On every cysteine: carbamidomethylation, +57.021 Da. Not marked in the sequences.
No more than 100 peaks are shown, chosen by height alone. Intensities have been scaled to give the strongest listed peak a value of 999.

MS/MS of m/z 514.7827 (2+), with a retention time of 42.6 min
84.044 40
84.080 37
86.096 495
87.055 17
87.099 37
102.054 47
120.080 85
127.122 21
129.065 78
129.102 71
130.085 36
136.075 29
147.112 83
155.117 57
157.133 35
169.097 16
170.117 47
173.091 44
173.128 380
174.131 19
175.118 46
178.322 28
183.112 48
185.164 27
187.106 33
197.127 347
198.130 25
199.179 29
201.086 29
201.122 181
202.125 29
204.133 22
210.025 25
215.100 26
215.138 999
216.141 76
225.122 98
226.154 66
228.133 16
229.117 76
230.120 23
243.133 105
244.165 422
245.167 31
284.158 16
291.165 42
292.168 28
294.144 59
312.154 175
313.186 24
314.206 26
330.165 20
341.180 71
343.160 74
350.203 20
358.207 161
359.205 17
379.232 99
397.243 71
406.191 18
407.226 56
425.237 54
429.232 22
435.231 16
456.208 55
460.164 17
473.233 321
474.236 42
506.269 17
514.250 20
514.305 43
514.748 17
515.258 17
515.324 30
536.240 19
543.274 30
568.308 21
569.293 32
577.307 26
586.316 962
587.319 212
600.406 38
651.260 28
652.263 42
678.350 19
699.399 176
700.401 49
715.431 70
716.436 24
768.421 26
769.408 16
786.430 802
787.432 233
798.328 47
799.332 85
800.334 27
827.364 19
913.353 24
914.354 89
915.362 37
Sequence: EISILDNPK (near certain, 99%)
Source protein: Abortive phage infection protein C-terminal domain-containing protein (MMP0481, Q6LZZ2)
Protein positions: 615-623
Protein's organism: Methanococcus maripaludis
Observed mass: 1027.551 Da
Residues the ladder does not order: E1-I2
Annotation:
84.044  E-H2O immonium
84.080  K-NH3 immonium
86.096  L/I immonium
87.055  N immonium
87.099  L/I immonium 13C
102.054  a1
129.102  y1-H2O
130.085  y1-NH3
147.112  y1
173.128  int. IS-CO
174.131  int. IS-CO 13C
183.112  int. IS-H2O
201.122  int. IS
202.125  int. IS 13C
215.138  a2
216.141  a2 13C
225.122  b2-H2O
226.154  y2-H2O
229.117  int. LD
230.120  int. LD 13C
243.133  b2
244.165  y2
245.167  y2 13C
312.154  b3-H2O
314.206  int. ISI
330.165  b3
341.180  y3-NH3
343.160  int. LDN
350.203  y6++
358.207  y3
425.237  b4-H2O
429.232  int. SILD
456.208  y4-NH3
473.233  y4
474.236  y4 13C
506.269  precursor-NH3++
568.308  y5-H2O
569.293  y5-NH3
586.316  y5
587.319  y5 13C
699.399  y6
700.401  y6 13C
768.421  y7-H2O
769.408  y7-NH3
786.430  y7
787.432  y7 13C

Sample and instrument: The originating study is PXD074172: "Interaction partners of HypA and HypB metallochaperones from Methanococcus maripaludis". The sample material stems from Methanococcus maripaludis. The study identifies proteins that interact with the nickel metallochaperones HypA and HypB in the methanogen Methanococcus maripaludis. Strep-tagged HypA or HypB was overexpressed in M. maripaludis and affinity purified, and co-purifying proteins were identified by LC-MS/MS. Digestion: trypsin. Instrument for these spectra: Orbitrap Fusion Lumos.